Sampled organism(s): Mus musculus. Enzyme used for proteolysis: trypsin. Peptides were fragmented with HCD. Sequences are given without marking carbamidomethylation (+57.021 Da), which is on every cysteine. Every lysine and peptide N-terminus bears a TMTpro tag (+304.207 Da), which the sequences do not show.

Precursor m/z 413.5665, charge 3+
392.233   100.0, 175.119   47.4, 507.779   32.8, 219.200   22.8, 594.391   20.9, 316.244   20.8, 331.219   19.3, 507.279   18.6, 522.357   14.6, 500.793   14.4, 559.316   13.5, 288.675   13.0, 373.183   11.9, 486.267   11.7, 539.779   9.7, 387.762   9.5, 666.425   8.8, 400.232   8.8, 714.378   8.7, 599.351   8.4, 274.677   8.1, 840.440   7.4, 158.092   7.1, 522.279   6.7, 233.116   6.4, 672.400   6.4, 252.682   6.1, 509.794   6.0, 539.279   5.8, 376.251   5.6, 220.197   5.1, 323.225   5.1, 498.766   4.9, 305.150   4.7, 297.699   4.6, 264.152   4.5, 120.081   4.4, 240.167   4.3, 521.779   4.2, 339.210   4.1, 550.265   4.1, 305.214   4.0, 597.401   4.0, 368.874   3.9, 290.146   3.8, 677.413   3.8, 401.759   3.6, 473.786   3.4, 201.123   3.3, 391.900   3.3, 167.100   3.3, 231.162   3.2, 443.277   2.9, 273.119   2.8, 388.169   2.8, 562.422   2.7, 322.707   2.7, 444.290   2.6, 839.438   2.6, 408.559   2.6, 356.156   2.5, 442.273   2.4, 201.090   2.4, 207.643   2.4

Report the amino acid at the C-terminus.
Residue: arginine (R).

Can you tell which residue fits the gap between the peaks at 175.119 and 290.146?
Gap: 115.027 | Match: aspartate (D) | Residue mass: 115.027

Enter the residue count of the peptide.
7 residues long.

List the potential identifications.
RDILM[Oxidation]DR - high

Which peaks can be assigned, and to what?
158.092 y1-17 | 175.119 y1 | 231.162 b1^2 | 273.119 y2-17 | 288.675 b2^2 | 290.146 y2 | 305.214 intact tag | 373.183 y3-64 | 392.233 precursor-64^3 | 401.759 b4^2 | 486.267 y4-64 | 550.265 y4 | 559.316 b2-17 | 599.351 y5-64 | 672.400 b3-17 | 714.378 y6-64